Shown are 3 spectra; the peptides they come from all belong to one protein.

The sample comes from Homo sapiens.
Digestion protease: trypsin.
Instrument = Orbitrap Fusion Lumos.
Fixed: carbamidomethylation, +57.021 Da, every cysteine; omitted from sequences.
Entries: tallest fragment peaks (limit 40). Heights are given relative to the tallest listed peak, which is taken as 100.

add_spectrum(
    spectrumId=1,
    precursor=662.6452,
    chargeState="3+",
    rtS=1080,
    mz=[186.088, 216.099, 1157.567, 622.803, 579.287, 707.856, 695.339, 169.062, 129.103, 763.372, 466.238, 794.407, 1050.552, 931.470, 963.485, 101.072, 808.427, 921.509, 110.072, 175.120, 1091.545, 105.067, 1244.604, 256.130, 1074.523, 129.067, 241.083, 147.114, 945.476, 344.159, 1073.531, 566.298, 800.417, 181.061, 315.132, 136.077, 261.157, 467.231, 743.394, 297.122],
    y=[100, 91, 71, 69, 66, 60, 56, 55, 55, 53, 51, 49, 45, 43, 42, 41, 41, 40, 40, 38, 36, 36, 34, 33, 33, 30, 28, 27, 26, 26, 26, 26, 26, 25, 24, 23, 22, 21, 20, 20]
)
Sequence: GQEEQGLSPEHVEVYER (confidence 0.99)
Fragment matches: 175.120 (y1+), 467.231 (y3+), 566.298 (y4+), 695.339 (y5+), 794.407 (y6+), 931.470 (y7+), 466.238 (y7++), 1157.567 (y9+), 579.287 (y9++), 1244.604 (y10+), 622.803 (y10++), 707.856 (y12++), 186.088 (b2+), 315.132 (b3+), 763.372 (y13-NH3++), 169.062 (b2-NH3+), 297.122 (b3-H2O+), 101.072 (imm Q), 110.072 (imm H), 136.077 (imm Y)

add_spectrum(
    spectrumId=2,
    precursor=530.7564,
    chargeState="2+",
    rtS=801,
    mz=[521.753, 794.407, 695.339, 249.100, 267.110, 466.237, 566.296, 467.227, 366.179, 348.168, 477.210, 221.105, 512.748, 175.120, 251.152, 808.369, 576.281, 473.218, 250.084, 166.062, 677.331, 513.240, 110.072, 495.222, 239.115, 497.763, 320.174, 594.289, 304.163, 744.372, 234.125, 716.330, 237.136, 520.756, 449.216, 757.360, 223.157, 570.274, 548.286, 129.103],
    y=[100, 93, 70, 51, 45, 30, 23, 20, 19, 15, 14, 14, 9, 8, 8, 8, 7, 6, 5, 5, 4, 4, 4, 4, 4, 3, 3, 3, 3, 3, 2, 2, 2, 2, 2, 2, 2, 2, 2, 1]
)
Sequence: EHVEVYER (confidence 0.99)
Fragment matches: 175.120 (y1+), 304.163 (y2+), 467.227 (y3+), 566.296 (y4+), 695.339 (y5+), 794.407 (y6+), 466.237 (y7++), 267.110 (b2+), 366.179 (b3+), 495.222 (b4+), 594.289 (b5+), 757.360 (b6+), 449.216 (y3-H2O+), 548.286 (y4-H2O+), 677.331 (y5-H2O+), 249.100 (b2-H2O+), 477.210 (b4-H2O+), 576.281 (b5-H2O+), 239.115 (a2+), 521.753 (p-H2O++), 237.136 (internal HV), 110.072 (imm H)

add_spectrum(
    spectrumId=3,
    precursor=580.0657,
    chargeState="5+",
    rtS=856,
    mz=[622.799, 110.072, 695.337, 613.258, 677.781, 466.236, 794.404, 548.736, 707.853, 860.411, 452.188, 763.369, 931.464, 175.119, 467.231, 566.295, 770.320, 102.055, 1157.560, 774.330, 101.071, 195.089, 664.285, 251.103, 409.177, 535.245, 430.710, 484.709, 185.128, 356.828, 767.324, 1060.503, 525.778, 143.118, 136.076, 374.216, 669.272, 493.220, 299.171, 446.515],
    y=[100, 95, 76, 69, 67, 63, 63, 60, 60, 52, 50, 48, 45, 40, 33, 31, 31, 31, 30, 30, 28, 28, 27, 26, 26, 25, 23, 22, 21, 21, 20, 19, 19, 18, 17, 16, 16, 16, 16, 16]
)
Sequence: HGQEQGHHGQEEQGLSPEHVEVYER (confidence 0.99)
Fragment matches: 175.119 (y1+), 566.295 (y4+), 695.337 (y5+), 794.404 (y6+), 931.464 (y7+), 466.236 (y7++), 1060.503 (y8+), 1157.560 (y9+), 622.799 (y10++), 707.853 (y12++), 195.089 (b2+), 452.188 (b4+), 774.330 (b7+), 484.709 (b9++), 548.736 (b10++), 613.258 (b11++), 409.177 (b11+++), 677.781 (b12++), 770.320 (b14++), 763.369 (y13-NH3++), 669.272 (b12-NH3++), 299.171 (internal QGL), 101.071 (imm Q), 102.055 (imm E), 110.072 (imm H), 136.076 (imm Y)

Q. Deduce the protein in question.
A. Protamine-2 (PRM2, P04554).

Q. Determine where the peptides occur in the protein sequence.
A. HGQEQGHHGQEEQGLSPEHVEVYER (22-46), GQEEQGLSPEHVEVYER (30-46), EHVEVYER (39-46).

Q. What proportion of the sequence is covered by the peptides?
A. 25% coverage, from 25 of 102 residues.